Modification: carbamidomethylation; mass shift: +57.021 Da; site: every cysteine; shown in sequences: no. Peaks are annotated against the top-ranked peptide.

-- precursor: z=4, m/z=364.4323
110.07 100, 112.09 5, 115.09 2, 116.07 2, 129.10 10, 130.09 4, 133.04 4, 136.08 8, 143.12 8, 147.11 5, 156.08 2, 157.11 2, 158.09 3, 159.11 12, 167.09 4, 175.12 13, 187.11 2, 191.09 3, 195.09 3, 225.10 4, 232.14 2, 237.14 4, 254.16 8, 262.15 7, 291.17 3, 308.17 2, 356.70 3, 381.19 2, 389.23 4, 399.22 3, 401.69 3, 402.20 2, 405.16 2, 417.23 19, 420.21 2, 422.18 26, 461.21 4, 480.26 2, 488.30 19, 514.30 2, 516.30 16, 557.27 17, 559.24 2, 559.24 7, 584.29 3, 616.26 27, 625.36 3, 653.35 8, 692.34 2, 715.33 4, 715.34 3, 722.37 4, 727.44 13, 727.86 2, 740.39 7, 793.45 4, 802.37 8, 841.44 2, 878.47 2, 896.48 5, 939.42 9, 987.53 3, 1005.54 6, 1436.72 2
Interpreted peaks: 175.12 y1, 262.15 y2, 422.18 y3, 559.24 y4, 616.26 y5, 715.33 y6, 802.37 y7, 401.69 y7^2+, 939.42 y8, 254.16 b2, 417.23 b3, 516.30 b4, 653.35 b5, 740.39 b6, 896.48 b8, 157.11 y1-H2O, 158.09 y1-NH3, 405.16 y3-NH3, 461.21 y8-H2O^2+, 237.14 b2-NH3, 399.22 b3-H2O, 722.37 b6-H2O, 878.47 b8-H2O, 389.23 a3, 488.30 a4, 625.36 a5, 727.86 precursor^2+, 159.11 int. SV-CO, 167.09 int. GH-CO, 187.11 int. SV, 195.09 int. GH, 225.10 int. HS, 381.19 int. HSVG, 110.07 H immonium, 112.09 R-NH3 immonium, 133.04 C(cam) immonium, 136.08 Y immonium
Sequence: RPYVHSVGHCSR
P(correct): 99%
Modifications: only the fixed ones
Calculated monoisotopic mass: 1453.6997 Da
Mass error: +0.3 ppm
Intensity explained: 77%
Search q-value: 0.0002
Protein match: Valine--tRNA ligase (valS, A0ABY3Z8G7)
Organism: Streptomyces rimosus

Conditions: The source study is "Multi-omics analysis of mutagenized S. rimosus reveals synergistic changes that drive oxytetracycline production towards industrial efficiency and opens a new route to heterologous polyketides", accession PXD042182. The sample material stems from Streptomyces rimosus subsp. rimosus. Cleaved with trypsin. The mass spectrometer used for acquisition was Q Exactive HF. Fragment peaks have been charge-reduced to 1+ wherever their charge could be determined.